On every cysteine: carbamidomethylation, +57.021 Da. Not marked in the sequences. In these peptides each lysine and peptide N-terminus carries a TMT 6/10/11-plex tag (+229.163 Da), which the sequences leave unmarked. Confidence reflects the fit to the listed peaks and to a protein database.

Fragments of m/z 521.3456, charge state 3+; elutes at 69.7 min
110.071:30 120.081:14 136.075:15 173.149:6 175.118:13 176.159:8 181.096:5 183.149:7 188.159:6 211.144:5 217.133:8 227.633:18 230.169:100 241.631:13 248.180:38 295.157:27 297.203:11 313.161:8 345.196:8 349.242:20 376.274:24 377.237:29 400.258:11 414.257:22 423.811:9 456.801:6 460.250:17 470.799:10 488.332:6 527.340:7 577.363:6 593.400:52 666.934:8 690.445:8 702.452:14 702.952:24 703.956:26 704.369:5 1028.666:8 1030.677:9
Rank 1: FPLELKK
Confidence: confident, 99%
Monoisotopic mass: 1561.0212 Da; Mass error: -4.0 ppm; Share of listed intensity explained: 39%; Cleavages seen: 4 of 6; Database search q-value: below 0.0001; Observed mass: 1561.015 Da
Annotated peaks:
230.17	cleaved tag
593.40	y6^2+
377.24	b1
376.27	y1
349.24	a1
120.08	imm F
423.81	y3^2+
488.33	y4^2+

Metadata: Biological source: Mus musculus. Sample details: material: CD4+ T cell blasts; extract: streptavidin affinity purification; mixed: p110δ-AviTag vs control pull-down, unstimulated vs TCR-stimulated. Digestion was done with trypsin. Instrument used: Q Exactive Plus. Fragmentation used: HCD.